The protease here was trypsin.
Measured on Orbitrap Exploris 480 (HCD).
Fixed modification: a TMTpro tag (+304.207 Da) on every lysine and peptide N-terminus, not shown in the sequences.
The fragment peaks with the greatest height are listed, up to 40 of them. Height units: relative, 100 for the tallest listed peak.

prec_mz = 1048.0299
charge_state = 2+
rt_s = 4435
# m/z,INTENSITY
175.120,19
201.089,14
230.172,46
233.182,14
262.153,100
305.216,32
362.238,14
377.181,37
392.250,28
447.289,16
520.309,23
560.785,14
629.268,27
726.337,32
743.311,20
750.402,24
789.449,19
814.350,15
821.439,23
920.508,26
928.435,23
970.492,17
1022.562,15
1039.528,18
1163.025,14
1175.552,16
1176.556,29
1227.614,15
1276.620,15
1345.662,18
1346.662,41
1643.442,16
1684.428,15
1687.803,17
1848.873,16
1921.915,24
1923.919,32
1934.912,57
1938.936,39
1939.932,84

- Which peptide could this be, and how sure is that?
  SQTEAVTFLANHDDSR (confident, 99%)

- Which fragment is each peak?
  175.120 -> y1, 262.153 -> y2, 377.181 -> y3, 629.268 -> y5, 743.311 -> y6, 814.350 -> y7, 1175.552 -> y10, 1345.662 -> y12, 392.250 -> b1, 520.309 -> b2, 750.402 -> b4, 821.439 -> b5, 920.508 -> b6, 305.216 -> intact tag

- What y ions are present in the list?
  y1, y2, y3, y5, y6, y7, y10 and y12.